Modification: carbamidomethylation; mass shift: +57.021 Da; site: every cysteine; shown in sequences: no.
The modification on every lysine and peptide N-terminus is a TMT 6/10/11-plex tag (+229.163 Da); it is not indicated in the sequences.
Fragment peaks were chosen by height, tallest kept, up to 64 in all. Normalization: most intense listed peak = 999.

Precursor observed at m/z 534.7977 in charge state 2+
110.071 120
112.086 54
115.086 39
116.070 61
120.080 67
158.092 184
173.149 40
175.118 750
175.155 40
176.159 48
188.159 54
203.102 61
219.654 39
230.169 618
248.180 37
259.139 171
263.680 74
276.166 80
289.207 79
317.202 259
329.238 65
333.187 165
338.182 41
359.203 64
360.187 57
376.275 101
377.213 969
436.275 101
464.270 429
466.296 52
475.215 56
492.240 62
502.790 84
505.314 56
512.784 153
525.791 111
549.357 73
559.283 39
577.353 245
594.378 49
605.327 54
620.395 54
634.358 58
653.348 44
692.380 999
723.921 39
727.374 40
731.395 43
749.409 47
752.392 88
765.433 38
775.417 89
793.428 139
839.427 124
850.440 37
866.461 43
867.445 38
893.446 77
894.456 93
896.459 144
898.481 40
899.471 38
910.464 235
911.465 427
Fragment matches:
175.118	y1
276.166	y2
377.213	y3
492.240	y4
605.327	y5
752.392	y6
317.202	b1
464.270	b2
577.353	b3
692.380	b4
793.428	b5
158.092	y1-NH3
259.139	y2-NH3
359.203	y3-H2O
360.187	y3-NH3
475.215	y4-NH3
775.417	b5-H2O
289.207	a1
436.275	a2
549.357	a3
765.433	a5
525.791	p-H2O²⁺
203.102	int(TT)
112.086	immonium R-NH3
120.080	immonium F
230.169	cleaved tag
Candidate sequences: {"SFIDTTR": "99%"}
Elemental formula: C44[13C]4H78N11[15N]O15
Monoisotopic mass: 1067.5814 Da
Explained intensity: 66%
Backbone bonds with an ion: 6 of 6
Species: Mus musculus
Measured neutral mass: 1067.581 Da
Order not fixed by the main ion series: none

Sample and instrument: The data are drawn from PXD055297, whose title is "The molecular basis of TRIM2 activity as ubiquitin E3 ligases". Organisms in this study: Homo sapiens and Mus musculus. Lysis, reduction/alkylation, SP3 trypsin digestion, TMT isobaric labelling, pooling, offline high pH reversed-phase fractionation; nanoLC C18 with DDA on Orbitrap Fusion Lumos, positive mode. Experimental condition: method: TMT isobaric labelling, high pH reversed-phase fractionation, nanoLC-MS/MS DDA; fraction: fraction 11. Digest: trypsin. Fragmentation | HCD.